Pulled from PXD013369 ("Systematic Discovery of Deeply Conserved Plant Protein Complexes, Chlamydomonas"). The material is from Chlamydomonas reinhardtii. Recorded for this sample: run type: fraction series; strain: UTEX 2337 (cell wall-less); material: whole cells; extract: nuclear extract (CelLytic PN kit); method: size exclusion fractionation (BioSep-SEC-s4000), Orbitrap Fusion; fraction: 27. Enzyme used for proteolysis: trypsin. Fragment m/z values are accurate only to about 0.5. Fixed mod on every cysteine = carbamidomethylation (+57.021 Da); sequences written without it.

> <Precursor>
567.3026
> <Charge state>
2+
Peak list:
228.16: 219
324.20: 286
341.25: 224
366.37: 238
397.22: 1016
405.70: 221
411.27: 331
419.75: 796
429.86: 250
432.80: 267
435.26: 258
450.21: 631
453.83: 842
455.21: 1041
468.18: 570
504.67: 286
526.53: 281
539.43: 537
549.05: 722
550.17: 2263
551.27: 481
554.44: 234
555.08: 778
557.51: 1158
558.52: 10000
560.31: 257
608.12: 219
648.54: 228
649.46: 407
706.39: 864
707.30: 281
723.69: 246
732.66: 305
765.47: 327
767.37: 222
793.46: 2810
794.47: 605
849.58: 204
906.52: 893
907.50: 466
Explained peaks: 228.16 -> b2; 324.20 -> b3-NH3; 341.25 -> b3; 397.22 -> y7++; 411.27 -> b4-NH3; 435.26 -> y3; 453.83 -> y8++; 550.17 -> y4; 551.27 -> y4 isotope; 558.52 -> p-H2O++; 649.46 -> y5; 706.39 -> y6; 707.30 -> y6 isotope; 793.46 -> y7; 906.52 -> y8; 907.50 -> y8 isotope
Candidates, best first:
1. QVISGVDLM[+15.9949]R (almost certain)
Monoisotopic mass: 1132.5910 Da
Precursor error: -0.3 ppm
Intensity explained: 67%
Bond coverage: 6 of 9
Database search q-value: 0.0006
Species: Chlamydomonas reinhardtii
Precursor neutral mass: 1132.591 Da